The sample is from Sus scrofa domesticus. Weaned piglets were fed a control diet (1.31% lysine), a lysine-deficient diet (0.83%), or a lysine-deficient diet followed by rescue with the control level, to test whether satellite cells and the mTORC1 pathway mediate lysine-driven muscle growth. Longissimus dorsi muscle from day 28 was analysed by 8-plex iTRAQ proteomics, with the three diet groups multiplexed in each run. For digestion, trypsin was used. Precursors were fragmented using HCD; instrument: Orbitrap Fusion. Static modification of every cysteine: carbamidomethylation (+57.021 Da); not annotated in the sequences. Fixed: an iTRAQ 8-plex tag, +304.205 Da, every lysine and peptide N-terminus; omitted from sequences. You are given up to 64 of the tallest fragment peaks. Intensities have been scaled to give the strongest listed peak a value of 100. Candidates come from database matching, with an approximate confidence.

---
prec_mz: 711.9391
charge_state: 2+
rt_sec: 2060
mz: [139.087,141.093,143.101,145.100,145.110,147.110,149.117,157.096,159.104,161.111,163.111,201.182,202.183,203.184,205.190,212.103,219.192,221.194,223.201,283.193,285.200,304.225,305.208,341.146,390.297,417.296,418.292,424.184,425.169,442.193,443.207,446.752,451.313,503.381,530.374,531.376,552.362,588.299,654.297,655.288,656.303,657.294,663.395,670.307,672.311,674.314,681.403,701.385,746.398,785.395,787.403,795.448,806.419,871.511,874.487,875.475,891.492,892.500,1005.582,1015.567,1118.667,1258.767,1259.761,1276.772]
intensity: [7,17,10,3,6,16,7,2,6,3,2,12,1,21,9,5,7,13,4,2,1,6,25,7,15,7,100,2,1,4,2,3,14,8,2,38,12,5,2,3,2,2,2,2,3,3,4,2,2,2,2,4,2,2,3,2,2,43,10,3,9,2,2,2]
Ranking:
- IIPNETK (50%)
- LIPNETK (50%)
These differ only by I and L, which have the same mass.
Peaks accounted for (first sequence):
212.103: int(PN)
305.208: whole tag
390.297: a1
418.292: b1
442.193: int(PNET)
446.752: y5²⁺
451.313: y1
503.381: a2
531.376: b2
552.362: y2
663.395: y3-H2O
681.403: y3
795.448: y4
871.511: b5
874.487: y5-H2O
875.475: y5-NH3
892.500: y5
1005.582: y6